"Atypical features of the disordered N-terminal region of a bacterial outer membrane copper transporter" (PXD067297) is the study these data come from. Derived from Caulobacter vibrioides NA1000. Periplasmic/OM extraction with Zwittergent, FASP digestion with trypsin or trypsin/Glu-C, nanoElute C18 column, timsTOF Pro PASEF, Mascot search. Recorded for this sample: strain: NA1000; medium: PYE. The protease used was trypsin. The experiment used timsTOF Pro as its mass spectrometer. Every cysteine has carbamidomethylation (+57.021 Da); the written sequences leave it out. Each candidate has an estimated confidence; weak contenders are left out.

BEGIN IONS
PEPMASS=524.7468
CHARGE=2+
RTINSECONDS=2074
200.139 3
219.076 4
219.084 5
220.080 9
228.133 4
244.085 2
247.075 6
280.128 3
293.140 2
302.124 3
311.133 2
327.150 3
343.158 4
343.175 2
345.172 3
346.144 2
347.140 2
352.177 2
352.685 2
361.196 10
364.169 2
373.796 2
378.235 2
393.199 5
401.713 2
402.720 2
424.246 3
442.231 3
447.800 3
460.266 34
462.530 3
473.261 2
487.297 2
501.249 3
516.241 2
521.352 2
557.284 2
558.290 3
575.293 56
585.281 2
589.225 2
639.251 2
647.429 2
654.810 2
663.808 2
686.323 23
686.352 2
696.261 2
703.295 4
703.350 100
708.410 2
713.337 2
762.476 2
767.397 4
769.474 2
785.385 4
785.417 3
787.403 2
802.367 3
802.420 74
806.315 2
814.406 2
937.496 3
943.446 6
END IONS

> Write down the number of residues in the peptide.
8 residues in total.

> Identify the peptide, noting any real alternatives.
DMVQDVWR [very strong]

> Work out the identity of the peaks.
703.350 [y5], 802.420 [y6], 575.293 [y4], 460.266 [y3], 686.323 [y5-NH3], 361.196 [y2], 247.075 [b2], 393.199 [y6-NH3^2+], 228.133 [VQ internal], 219.076 [a2], 785.385 [y6-NH3], 343.158 [VQD internal], 200.139 [VQ-CO internal], 442.231 [VQDV internal], 346.144 [b3], 516.241 [prec-NH3^2+], 557.284 [y4-H2O], 589.225 [b5], 343.175 [y5-H2O^2+], 401.713 [y6^2+], 352.177 [y5^2+]

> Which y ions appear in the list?
y2, y3, y4, y5 and y6.

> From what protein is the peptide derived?
LPS-assembly protein LptD (lptD, A0A0H3CA88), residues 745 to 752.

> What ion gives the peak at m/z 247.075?
Assignment for m/z 247.075: b2, i.e. the first 2 residues (DM), charge 1+.

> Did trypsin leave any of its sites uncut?
The peptide contains none.